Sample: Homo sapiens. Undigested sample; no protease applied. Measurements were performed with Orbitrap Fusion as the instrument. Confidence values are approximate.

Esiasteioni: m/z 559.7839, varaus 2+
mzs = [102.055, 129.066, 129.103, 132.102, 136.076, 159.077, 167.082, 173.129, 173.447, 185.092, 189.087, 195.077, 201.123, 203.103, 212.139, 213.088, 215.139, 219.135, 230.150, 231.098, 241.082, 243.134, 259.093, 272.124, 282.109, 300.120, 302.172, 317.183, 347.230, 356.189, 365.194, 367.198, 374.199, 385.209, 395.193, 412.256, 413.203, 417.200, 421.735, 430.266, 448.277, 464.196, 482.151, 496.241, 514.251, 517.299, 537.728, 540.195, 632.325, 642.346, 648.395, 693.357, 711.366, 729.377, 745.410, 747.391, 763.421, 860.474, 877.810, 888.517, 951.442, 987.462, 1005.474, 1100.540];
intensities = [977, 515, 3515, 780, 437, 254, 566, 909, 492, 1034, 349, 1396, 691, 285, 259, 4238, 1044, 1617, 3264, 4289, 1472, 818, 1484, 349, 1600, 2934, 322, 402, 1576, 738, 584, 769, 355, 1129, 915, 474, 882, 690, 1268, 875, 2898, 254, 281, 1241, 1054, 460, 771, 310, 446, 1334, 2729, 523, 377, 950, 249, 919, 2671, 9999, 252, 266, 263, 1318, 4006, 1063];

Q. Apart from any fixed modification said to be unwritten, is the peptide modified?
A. The answer is no.

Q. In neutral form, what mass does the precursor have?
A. A neutral mass of 1117.553 Da follows from (m/z − 1.00728) × 2.

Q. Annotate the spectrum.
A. y1 = 132.102 | y2 = 219.135 | y3 = 347.230 | y4 = 448.277 | y6 = 648.395 | y7 = 763.421 | y8 = 860.474 | b2 = 259.093 | b9 = 987.462 | y2-H2O = 201.123 | y4-H2O = 430.266 | y7-H2O = 745.410 | y8-H2O 2+ = 421.735 | b2-H2O = 241.082 | b5-H2O = 540.195 | a1 = 102.055 | a2 = 231.098 | internal PD-CO = 185.092 | internal TK-H2O = 212.139 | internal PD = 213.088 | internal IT = 215.139 | internal TK = 230.150 | internal PDS-H2O = 282.109 | internal PDS = 300.120 | internal SIT = 302.172 | internal TKS = 317.183 | internal PDSI = 413.203 | internal DSIT = 417.200 | internal PDSIT = 514.251 | internal PDSITK = 642.346

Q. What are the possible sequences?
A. {"EEPDSITKSI": "high, 99%"}

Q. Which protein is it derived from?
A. E3 SUMO-protein ligase RanBP2 (RANBP2, P49792), residues 2794 to 2803.

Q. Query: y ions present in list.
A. y1, y2, y3, y4, y6, y7 and y8.

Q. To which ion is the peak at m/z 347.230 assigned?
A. mz=347.230; ion=y3; description=the last 3 residues (KSI), charge 1+

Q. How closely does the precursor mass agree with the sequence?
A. m/z (calc) = 559.7824; error = +2.6 ppm.